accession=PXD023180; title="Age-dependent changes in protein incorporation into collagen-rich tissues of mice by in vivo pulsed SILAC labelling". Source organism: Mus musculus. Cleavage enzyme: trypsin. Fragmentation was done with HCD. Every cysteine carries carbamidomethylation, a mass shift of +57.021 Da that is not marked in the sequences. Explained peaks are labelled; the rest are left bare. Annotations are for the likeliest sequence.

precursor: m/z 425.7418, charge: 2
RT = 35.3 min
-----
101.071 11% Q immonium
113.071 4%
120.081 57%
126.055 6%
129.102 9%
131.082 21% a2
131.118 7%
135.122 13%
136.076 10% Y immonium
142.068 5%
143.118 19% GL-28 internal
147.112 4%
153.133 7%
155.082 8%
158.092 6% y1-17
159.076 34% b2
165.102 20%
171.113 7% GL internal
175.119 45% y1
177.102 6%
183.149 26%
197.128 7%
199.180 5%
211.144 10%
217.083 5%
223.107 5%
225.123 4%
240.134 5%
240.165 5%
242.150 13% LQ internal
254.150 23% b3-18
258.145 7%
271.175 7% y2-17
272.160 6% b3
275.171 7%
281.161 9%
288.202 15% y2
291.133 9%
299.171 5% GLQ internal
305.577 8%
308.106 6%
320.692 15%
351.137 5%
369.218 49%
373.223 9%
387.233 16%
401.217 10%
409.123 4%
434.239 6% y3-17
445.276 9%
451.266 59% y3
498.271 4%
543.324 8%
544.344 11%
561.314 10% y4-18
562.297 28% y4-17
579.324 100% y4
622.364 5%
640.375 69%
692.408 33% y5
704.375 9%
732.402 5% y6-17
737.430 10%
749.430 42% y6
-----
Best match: TGLQYLR - 99%
Mods: none | Theoretical neutral mass: 849.4709 Da | Bond coverage: 6 of 6 | From protein: Lumican (Lum, P51885) | Taxon: Mus musculus | Observed mass: 849.469 Da